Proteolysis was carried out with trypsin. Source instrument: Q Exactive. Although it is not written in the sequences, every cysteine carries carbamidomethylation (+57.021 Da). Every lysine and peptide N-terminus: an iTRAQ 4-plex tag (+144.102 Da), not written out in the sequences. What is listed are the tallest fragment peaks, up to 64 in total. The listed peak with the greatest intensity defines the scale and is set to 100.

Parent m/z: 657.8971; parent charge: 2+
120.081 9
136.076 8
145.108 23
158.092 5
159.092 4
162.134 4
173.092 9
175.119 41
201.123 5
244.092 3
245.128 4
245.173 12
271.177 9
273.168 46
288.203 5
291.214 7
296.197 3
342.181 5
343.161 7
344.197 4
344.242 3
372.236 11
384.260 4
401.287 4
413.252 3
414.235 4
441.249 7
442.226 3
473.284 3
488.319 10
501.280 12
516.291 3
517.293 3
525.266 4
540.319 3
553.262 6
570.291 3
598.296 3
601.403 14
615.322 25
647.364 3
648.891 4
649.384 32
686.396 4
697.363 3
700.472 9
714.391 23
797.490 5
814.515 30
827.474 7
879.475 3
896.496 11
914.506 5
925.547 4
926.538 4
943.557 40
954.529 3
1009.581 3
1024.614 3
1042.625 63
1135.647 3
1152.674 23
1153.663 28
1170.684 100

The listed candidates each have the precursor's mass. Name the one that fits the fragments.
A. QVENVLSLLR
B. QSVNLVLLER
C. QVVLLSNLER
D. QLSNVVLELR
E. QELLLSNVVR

Answer: A
Matched b and y fragment ions: 16 for A, 4 for B, 5 for C, 6 for D and 3 for E.

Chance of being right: 99%
Fragment matches:
m/z 175.119: y1
m/z 288.203: y2
m/z 401.287: y3
m/z 488.319: y4
m/z 601.403: y5
m/z 700.472: y6
m/z 814.515: y7
m/z 943.557: y8
m/z 1042.625: y9
m/z 273.168: b1
m/z 372.236: b2
m/z 501.280: b3
m/z 615.322: b4
m/z 714.391: b5
m/z 827.474: b6
m/z 914.506: b7
m/z 158.092: y1-NH3
m/z 271.177: y2-NH3
m/z 384.260: y3-NH3
m/z 797.490: y7-NH3
m/z 925.547: y8-H2O
m/z 926.538: y8-NH3
m/z 1024.614: y9-H2O
m/z 598.296: b4-NH3
m/z 697.363: b5-NH3
m/z 896.496: b7-H2O
m/z 1009.581: b8-H2O
m/z 245.173: a1
m/z 344.242: a2
m/z 473.284: a3
m/z 686.396: a5
m/z 648.891: precursor-H2O++
m/z 649.384: precursor-NH3++
m/z 201.123: int(LS)
m/z 244.092: int(EN)
m/z 343.161: int(VEN)
m/z 414.235: int(NVLS)
m/z 442.226: int(VENV)
m/z 145.108: tag ion